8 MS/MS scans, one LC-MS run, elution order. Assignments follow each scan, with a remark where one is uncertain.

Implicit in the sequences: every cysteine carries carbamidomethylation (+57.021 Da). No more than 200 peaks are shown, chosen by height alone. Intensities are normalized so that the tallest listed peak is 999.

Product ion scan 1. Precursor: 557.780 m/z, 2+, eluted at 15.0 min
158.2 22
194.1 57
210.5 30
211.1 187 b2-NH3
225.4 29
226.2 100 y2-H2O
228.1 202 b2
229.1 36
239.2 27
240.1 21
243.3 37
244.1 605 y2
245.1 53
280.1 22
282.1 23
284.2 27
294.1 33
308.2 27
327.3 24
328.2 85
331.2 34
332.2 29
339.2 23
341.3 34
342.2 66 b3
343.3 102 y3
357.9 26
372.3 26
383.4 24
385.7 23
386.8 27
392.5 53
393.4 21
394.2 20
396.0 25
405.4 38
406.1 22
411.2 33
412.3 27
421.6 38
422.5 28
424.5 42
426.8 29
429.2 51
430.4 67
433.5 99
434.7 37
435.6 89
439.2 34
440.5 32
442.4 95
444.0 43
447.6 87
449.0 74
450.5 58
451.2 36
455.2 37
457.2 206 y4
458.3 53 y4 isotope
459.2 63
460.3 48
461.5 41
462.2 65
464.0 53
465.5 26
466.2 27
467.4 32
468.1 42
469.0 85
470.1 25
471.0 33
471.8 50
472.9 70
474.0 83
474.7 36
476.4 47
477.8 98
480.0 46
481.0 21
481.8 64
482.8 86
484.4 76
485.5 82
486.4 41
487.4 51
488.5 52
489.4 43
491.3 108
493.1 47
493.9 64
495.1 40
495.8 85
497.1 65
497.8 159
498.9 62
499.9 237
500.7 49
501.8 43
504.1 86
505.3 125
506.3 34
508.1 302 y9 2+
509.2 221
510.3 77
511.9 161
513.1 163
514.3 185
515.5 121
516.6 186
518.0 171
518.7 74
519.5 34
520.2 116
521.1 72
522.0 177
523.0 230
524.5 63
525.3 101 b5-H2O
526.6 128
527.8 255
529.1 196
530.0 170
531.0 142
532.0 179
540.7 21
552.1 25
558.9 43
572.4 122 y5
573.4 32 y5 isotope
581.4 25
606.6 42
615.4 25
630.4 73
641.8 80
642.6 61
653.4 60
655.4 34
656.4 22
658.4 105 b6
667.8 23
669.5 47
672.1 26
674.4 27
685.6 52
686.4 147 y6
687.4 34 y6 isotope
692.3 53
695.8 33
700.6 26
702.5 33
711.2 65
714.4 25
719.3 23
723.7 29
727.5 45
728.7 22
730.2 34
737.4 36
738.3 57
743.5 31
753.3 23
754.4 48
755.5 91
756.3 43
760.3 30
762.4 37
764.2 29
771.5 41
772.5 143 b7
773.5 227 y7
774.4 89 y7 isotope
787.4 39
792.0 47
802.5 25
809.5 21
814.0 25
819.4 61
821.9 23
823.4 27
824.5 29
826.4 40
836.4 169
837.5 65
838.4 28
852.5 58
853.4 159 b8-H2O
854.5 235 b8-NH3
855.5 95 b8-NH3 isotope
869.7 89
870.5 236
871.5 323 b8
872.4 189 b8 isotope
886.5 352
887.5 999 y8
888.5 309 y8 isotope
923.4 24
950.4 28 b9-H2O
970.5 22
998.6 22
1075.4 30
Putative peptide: VQNSNN(deam)NVPK 0.75; VQNSNNN(deam)VPK 0.20

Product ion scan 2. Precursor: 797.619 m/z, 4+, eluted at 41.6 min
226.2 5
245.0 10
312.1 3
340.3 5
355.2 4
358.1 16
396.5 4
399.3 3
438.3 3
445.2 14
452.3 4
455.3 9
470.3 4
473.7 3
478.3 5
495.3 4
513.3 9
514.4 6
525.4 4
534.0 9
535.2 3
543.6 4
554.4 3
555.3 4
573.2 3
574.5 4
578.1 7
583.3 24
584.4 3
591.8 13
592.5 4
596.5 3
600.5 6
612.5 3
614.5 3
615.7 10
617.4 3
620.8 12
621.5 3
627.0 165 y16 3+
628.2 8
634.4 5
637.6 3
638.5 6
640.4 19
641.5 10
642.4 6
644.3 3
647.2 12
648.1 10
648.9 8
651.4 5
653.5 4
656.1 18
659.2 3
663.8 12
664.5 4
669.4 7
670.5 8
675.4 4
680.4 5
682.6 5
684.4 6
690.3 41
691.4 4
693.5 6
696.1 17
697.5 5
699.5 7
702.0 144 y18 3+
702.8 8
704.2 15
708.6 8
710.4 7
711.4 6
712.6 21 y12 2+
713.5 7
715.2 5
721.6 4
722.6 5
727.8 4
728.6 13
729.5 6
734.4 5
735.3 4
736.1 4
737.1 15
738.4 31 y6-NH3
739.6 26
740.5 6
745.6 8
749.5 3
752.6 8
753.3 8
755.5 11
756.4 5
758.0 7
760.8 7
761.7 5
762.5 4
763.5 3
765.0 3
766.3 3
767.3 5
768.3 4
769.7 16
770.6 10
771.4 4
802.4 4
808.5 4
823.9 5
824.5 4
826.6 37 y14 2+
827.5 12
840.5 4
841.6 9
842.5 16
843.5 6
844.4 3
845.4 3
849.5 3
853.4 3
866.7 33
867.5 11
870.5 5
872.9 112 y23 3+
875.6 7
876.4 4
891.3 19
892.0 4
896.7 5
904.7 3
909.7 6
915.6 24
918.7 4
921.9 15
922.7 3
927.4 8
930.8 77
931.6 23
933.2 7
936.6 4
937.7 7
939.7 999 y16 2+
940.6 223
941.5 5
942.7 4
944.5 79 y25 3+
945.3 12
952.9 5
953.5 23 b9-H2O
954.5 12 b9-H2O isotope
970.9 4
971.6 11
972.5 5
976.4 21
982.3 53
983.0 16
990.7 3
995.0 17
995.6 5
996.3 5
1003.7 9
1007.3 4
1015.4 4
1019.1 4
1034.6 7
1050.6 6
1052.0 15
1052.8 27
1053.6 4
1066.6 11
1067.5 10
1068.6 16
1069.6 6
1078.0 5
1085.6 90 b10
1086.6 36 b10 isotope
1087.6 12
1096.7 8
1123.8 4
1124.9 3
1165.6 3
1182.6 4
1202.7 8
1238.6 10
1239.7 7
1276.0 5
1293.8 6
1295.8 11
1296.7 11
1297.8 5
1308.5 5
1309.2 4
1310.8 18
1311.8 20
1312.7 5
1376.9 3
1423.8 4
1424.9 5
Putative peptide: DEISKPN(deam)GENPQPELDKPQAEDDHQVEK 0.95
PTMs: deamidation on N7; Backbone bonds with an ion: 6 of 27

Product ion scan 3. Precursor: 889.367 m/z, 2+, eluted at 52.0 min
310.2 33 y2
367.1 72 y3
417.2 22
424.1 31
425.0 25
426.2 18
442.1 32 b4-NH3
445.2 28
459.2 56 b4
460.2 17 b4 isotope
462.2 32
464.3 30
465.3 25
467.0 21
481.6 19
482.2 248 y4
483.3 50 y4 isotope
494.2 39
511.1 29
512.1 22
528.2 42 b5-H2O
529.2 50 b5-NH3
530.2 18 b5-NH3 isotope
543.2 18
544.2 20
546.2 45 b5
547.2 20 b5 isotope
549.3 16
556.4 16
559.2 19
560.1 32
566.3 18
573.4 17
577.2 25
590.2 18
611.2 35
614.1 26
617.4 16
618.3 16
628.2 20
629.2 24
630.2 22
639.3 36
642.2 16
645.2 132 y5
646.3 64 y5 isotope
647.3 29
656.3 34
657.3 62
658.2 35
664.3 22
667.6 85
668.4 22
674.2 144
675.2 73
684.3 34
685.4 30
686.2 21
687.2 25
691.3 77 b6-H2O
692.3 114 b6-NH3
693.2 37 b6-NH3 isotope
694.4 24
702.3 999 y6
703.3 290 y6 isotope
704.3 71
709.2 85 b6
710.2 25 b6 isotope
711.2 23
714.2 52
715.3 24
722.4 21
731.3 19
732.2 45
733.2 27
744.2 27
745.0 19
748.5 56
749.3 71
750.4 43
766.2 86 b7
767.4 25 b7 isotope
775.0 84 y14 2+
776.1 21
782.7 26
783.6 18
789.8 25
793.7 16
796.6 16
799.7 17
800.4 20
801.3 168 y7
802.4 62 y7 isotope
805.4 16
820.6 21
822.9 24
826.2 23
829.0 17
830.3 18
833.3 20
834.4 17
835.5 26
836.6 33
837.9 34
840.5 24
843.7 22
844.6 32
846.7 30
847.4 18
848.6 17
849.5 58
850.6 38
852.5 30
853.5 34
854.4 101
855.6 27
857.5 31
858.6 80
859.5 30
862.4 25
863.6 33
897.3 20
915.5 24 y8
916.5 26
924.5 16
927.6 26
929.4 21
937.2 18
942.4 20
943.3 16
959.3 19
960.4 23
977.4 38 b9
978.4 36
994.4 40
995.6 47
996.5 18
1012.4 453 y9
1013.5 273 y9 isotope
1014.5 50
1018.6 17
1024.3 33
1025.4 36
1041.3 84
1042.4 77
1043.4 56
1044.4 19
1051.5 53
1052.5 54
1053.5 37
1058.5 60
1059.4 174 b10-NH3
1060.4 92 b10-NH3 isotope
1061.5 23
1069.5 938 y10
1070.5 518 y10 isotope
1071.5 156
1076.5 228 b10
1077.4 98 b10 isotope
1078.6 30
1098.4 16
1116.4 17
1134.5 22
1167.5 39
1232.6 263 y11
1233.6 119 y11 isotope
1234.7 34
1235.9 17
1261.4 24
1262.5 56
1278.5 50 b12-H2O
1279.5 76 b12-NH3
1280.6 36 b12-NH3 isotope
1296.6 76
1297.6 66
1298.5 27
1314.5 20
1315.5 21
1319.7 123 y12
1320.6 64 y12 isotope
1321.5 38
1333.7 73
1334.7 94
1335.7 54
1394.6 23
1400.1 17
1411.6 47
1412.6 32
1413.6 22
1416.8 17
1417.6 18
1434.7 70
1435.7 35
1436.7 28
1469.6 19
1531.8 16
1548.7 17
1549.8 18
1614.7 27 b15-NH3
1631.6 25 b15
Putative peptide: NDNDSYGPNVGYN(deam)GYK 0.99
PTMs: deamidation on N13; Backbone bonds with an ion: 13 of 15

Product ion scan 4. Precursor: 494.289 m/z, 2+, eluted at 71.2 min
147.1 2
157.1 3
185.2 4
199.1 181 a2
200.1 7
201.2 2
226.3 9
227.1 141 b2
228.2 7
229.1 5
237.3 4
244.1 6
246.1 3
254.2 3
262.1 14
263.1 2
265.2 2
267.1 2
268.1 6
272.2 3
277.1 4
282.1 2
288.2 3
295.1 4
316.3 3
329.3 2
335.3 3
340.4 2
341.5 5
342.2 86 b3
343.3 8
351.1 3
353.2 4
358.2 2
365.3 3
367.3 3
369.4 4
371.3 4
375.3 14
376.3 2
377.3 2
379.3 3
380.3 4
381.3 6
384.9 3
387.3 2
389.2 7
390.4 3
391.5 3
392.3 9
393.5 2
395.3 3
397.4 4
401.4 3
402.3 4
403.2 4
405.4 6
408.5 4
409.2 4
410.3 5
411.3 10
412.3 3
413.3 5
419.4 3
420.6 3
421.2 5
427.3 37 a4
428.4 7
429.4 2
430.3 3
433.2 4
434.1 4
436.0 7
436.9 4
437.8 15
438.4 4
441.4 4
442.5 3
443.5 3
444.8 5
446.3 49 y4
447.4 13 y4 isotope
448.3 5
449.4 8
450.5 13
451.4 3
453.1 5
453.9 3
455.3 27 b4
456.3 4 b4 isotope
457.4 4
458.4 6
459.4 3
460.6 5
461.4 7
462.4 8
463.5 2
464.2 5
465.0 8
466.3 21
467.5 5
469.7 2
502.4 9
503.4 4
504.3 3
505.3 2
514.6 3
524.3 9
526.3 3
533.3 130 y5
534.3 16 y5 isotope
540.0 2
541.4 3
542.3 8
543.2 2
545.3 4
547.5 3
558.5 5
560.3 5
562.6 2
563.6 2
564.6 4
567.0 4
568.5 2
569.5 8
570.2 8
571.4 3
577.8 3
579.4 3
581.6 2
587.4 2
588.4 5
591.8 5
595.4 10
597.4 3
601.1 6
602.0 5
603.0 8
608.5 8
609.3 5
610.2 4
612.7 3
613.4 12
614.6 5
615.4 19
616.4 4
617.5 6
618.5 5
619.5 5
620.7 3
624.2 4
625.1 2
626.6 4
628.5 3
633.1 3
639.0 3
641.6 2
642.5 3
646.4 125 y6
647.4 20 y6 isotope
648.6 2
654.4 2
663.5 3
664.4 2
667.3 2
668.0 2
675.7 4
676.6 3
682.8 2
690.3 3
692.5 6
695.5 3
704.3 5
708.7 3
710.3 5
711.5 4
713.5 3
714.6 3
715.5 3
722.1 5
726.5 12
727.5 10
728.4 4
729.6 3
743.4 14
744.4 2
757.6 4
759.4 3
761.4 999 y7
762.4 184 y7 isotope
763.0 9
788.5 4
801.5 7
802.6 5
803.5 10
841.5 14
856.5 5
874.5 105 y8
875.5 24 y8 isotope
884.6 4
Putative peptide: ILDLSAIDK 0.99
PTMs: none; Backbone bonds with an ion: 5 of 8; Peptide ends: one end was not made by the enzyme

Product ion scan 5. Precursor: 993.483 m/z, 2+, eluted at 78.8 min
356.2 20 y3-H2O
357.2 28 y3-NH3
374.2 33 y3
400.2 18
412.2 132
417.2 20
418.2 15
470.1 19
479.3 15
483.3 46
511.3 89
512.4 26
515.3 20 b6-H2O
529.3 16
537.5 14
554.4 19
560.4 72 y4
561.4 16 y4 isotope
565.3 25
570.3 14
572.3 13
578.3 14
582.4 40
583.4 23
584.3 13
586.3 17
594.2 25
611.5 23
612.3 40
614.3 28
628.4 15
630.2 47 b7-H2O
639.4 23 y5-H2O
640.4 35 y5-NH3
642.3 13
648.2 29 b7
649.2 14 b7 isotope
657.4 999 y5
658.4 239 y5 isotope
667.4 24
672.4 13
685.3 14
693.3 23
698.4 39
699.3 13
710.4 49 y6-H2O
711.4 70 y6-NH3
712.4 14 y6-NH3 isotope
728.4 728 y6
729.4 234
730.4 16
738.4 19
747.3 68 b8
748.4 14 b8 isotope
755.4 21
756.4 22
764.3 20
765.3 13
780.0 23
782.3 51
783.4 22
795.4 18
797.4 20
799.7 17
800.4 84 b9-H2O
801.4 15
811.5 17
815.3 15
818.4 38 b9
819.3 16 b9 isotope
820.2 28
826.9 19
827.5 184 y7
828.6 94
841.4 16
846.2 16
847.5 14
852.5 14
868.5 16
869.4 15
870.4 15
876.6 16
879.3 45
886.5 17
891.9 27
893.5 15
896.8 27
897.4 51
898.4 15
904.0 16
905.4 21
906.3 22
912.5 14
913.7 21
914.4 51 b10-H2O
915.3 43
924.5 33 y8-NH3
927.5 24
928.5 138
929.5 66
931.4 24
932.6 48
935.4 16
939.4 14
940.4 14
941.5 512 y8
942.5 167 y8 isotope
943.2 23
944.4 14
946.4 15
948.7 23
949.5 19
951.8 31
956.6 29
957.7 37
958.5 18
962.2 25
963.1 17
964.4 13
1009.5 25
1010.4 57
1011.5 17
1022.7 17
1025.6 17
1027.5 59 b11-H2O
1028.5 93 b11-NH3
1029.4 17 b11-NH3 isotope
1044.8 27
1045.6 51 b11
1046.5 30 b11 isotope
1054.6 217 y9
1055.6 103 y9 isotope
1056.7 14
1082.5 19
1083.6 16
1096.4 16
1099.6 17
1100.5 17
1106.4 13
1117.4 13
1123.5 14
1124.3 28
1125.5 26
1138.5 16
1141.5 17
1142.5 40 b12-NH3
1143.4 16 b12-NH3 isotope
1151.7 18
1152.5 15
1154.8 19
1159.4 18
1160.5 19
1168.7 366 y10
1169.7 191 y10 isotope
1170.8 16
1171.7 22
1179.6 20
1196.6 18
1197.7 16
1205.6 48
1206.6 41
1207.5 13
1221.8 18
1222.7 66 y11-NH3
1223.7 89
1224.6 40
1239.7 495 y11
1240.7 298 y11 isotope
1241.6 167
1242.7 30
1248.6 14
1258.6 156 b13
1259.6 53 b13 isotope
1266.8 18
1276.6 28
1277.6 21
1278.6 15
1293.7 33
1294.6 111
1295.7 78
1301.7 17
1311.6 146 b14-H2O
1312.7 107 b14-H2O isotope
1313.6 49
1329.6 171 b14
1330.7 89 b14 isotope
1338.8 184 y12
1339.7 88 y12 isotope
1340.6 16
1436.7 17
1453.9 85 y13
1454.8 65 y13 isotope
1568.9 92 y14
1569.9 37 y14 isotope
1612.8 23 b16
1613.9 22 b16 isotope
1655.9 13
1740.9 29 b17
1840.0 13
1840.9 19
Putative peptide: GTGDSN(deam)DVANLNVAPWQVK 0.95
PTMs: deamidation on N6; Backbone bonds with an ion: 13 of 18

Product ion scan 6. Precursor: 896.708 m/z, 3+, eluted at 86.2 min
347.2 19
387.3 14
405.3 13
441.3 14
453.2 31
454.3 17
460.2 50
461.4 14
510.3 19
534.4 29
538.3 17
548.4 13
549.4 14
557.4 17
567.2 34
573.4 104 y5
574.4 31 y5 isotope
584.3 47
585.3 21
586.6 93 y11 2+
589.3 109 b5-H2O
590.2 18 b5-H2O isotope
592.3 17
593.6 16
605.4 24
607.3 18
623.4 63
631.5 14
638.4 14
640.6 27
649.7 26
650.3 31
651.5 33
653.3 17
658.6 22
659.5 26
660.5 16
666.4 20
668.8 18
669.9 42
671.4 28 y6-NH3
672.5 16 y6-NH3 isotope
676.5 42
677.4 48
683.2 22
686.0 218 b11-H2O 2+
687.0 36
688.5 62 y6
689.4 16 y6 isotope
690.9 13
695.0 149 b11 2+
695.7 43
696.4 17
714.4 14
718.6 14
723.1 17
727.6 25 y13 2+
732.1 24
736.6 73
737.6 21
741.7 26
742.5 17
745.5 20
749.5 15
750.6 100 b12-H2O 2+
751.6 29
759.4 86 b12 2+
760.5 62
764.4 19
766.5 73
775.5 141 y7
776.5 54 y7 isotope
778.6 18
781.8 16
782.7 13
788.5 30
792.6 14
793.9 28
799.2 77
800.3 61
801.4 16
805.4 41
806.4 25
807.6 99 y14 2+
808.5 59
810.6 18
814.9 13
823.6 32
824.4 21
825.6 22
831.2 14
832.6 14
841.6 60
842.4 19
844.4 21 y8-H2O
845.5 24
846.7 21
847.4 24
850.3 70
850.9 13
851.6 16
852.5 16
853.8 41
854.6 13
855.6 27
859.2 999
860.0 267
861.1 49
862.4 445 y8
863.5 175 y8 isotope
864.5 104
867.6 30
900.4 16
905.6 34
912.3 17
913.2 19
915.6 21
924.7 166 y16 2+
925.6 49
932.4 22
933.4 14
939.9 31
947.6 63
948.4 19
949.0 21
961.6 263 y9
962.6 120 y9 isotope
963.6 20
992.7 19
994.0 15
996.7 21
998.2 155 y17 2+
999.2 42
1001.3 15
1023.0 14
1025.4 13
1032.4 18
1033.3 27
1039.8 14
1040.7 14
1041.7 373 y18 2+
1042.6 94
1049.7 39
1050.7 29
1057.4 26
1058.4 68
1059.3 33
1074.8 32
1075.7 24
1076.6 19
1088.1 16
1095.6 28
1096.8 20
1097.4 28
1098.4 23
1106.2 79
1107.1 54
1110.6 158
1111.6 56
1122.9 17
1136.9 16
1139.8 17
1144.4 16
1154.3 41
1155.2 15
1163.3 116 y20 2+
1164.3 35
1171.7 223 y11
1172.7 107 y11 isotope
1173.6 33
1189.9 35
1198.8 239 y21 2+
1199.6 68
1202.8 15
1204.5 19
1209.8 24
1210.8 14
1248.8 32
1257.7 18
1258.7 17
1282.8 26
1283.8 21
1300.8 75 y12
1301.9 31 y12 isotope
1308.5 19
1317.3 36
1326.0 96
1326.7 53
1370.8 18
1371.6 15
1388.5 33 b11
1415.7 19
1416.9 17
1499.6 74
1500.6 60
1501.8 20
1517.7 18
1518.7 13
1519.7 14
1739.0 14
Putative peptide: EYANESFAYCDEPIVSSDIIGDR plus a calcium ion in place of two protons (+37.947 Da), site not determined 0.90

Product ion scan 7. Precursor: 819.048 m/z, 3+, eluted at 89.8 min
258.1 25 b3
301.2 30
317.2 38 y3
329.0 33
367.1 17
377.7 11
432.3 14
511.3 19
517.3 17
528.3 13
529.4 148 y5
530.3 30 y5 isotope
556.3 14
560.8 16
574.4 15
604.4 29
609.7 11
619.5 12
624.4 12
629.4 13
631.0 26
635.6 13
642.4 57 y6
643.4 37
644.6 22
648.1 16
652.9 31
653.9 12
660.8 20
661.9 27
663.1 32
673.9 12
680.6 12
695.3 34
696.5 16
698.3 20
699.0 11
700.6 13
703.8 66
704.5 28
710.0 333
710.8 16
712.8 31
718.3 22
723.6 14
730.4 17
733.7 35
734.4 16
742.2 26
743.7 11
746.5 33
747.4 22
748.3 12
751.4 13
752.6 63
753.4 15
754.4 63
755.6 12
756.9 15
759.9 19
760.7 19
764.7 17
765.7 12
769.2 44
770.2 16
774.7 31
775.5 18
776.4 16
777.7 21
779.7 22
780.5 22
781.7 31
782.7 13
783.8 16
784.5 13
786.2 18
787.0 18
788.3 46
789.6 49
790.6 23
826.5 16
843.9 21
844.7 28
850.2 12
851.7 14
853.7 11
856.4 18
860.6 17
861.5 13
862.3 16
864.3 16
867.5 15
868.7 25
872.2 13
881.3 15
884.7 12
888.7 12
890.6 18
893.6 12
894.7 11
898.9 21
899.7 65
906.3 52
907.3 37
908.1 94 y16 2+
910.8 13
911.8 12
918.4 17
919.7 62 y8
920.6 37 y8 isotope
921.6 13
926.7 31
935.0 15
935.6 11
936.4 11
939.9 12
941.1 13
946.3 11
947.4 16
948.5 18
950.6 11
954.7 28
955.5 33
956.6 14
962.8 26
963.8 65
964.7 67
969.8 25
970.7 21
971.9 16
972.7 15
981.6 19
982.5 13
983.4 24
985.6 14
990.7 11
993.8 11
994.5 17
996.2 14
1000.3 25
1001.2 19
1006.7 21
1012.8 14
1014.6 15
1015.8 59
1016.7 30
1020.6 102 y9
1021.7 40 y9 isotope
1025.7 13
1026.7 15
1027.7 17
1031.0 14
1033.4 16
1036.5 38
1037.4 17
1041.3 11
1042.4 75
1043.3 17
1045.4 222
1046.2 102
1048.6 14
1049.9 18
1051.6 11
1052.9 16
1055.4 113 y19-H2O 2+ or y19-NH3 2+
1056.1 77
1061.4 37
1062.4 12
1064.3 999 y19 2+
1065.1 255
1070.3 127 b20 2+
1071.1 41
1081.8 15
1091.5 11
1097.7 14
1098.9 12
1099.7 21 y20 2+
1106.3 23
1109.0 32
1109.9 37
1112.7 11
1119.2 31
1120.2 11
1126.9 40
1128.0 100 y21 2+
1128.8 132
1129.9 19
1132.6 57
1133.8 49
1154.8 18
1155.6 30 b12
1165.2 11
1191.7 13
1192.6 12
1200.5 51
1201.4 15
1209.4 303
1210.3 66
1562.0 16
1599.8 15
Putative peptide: AEGAPSQQSPTTELTNYLPDLGK and a calcium ion in place of two protons (+37.947 Da), position not fixed by the fragments 0.90

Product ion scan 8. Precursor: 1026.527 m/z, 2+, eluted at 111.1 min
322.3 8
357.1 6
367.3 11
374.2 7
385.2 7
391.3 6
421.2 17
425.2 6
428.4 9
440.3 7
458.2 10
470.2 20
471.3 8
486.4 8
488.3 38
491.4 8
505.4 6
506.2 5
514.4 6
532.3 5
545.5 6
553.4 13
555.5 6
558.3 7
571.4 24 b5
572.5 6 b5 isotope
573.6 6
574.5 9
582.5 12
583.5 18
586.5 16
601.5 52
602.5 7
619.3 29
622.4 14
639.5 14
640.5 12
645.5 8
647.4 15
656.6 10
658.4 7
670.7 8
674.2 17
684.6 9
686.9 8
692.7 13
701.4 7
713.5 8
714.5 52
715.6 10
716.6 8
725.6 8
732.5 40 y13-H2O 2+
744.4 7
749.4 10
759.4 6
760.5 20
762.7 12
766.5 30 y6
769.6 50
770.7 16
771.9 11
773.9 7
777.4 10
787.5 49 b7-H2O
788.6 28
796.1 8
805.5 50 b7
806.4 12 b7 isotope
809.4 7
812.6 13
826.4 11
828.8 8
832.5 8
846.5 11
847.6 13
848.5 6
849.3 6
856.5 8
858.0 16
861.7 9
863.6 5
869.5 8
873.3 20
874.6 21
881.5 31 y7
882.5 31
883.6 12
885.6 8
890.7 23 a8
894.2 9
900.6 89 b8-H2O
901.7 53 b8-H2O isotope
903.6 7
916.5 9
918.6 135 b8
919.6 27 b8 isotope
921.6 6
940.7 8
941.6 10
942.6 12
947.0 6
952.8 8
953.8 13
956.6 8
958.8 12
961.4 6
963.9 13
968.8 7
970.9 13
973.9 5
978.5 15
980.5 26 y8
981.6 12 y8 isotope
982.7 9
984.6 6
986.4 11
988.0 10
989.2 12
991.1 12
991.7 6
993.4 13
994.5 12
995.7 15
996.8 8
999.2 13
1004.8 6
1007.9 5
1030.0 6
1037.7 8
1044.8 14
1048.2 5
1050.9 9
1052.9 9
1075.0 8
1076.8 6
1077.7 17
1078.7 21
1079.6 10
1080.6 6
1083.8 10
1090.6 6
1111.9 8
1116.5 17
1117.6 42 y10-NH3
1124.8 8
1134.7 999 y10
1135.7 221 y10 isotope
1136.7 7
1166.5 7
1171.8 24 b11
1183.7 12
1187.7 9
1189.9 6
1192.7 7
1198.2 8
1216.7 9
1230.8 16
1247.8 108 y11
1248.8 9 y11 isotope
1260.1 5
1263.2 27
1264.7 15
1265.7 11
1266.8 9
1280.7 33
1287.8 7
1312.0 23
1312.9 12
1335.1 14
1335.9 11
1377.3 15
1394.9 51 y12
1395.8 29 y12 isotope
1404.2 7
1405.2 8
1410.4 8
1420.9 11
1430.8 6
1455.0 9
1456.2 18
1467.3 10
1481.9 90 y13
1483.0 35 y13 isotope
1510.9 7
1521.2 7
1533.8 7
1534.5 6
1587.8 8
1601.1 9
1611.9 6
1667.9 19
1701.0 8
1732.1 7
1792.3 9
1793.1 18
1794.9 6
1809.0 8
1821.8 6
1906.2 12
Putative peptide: SAILWSFIPGVDNYDLNK 0.99
PTMs: none; Backbone bonds with an ion: 7 of 17; Peptide ends: one end was not made by the enzyme

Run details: Organisms in this study: Mesomycoplasma hyopneumoniae 232 and Mycoplasma feriruminatoris. Proteins were cut into peptides with trypsin. Which instrument and fragmentation? LTQ Orbitrap Velos and CID. MS2 resolution: low (0.5 m/z tolerance).